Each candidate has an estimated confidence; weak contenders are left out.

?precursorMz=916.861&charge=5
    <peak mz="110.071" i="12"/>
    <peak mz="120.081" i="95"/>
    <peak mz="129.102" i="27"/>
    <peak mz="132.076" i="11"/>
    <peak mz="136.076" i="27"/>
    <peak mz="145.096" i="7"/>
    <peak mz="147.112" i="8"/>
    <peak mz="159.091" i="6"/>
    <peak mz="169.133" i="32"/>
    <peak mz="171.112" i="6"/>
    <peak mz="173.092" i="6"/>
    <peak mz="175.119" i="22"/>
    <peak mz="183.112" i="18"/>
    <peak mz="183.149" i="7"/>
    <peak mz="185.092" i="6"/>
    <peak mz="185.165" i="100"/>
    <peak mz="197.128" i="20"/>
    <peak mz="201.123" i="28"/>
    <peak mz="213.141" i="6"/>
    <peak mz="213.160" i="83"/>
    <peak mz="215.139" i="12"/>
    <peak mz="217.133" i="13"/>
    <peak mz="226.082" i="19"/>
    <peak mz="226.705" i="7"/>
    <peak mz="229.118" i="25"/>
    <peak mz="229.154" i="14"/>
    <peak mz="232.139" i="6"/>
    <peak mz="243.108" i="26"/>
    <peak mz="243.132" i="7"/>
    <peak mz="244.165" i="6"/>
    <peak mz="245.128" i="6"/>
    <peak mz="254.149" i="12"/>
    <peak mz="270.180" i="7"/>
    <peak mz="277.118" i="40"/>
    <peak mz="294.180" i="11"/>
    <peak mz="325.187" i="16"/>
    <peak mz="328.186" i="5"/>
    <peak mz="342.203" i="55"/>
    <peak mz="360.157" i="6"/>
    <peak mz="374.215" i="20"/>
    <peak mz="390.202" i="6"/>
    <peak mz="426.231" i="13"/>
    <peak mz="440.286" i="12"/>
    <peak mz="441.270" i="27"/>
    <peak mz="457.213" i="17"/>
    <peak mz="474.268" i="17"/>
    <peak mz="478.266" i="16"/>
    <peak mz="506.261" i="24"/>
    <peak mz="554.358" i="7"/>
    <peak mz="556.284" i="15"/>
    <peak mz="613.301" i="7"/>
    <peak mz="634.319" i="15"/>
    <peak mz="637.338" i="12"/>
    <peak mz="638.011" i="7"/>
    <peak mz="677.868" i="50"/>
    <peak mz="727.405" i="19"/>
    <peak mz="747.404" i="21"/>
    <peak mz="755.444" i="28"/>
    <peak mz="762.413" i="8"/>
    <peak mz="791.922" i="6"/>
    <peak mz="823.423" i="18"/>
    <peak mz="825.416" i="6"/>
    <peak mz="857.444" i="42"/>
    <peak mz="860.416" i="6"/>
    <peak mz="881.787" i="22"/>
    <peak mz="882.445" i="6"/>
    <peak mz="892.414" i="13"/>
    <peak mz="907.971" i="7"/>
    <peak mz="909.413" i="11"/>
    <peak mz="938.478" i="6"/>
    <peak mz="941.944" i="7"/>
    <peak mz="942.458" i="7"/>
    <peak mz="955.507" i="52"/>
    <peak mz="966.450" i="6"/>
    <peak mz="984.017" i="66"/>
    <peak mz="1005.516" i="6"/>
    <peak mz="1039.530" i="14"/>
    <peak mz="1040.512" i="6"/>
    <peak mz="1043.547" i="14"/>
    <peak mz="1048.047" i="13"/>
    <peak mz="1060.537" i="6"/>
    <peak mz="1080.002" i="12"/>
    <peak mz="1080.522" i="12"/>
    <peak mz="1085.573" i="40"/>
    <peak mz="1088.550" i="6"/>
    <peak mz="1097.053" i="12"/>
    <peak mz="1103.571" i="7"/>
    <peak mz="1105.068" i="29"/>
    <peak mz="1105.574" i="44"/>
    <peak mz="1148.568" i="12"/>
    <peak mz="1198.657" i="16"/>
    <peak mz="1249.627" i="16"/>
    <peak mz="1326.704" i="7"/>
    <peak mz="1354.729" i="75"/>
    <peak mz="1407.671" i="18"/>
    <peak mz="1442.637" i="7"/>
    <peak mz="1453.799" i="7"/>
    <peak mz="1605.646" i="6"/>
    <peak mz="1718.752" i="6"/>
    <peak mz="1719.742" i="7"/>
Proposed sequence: LVEVLDDPNEDHLYMVFELVNQGPVMEVPTLKPLSEDQAR picked at isotope +1 (confidence 0.85)
Chemical formula: C203H320N50O66S2
Matched intensity: 65%
Cleavages seen: 18 of 39
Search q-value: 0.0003
Source protein: Calcium/calmodulin-dependent protein kinase kinase 2 (CAMKK2, Q96RR4)
Position in protein: 251-290
Precursor neutral mass: 4579.269 Da (M+1 peak)
Order taken from the database: L1-V2, D6-M15, F17-E18, L19-V20, P24-V25, P29-L31, K32-D37, Q38-A39
Assigned peaks: 175.119: y1 | 374.215: y3 | 1043.547: y9 | 1354.729: y12 | 677.868: y12^2 | 1453.799: y13 | 727.405: y13^2 | 791.922: y14^2 | 857.444: y15^2 | 955.507: y17^2 | 637.338: y17^3 | 984.017: y18^2 | 1048.047: y19^2 | 1105.068: y20^2 | 213.160: b2 | 342.203: b3 | 441.270: b4 | 554.358: b5 | 892.414: b15^2 | 941.944: b16^2 | 1080.002: b18^2 | 1039.530: y19-NH3^2 | 185.165: a2 | 169.133: internal-PV-CO | 183.112: internal-LS-H2O | 197.128: internal-PV | 201.123: internal-LS | 215.139: internal-TL | 229.118: internal-VE | 243.108: internal-NQ | 243.132: internal-EL | 254.149: internal-GPV | 277.118: internal-FE | 328.186: internal-VEV | 360.157: internal-VME | 390.202: internal-FEL | 440.286: internal-PTLK | 457.213: internal-PVME | 110.071: imm H | 120.081: imm F | 136.076: imm Y | 1105.574: y20^2 M+1

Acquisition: The specimen is from Homo sapiens. Sample conditions: strain: HEK293T; material: cells; genotype: overexpression of Flag-CaMKK2; treatment: pull-down with bait Flag-CaMKK2; extract: anti-Flag immunoprecipitate. Digestion protease: trypsin. Instrument and fragmentation method: Q Exactive, HCD.